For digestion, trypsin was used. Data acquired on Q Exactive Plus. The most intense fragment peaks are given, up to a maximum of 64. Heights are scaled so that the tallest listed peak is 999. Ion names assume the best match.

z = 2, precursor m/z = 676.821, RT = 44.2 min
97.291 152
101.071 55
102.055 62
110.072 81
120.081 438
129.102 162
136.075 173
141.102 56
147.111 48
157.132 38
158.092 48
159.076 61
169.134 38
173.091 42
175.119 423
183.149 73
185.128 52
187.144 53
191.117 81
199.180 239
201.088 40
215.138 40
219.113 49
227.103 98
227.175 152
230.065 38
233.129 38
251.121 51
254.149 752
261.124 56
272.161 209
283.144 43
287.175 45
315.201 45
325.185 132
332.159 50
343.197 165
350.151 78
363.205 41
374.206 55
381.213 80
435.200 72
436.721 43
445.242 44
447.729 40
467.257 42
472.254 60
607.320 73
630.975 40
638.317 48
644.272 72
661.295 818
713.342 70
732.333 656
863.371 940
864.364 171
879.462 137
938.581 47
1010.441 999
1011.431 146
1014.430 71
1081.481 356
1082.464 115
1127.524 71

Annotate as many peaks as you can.
1010.441 y8+
863.371 y7+
661.295 y5+
254.149 b3-H2O+
732.333 y6+
120.081 Imm-F
175.119 y1+
1081.481 y9+
272.161 b3+
343.197 b4+
325.185 b4-H2O+
227.103 internal PE
191.117 internal AF-CO
350.151 internal AFM
644.272 y5-NH3+
435.200 y3+
102.055 Imm-E
159.076 b2+
472.254 b5-H2O+
187.144 internal TL-CO
185.128 internal LA
219.113 internal AF
158.092 y1-NH3+
315.201 a4+
215.138 internal TL
157.132 internal LA-CO

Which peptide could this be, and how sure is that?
{"GTLAFMAPEMER": 0.99}

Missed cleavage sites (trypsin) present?
No.

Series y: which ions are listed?
y1, y3, y5, y6, y7, y8 and y9.

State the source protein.
Protein kinase domain-containing protein (TGGT1_321650, S7VRX1), residues 637 to 648.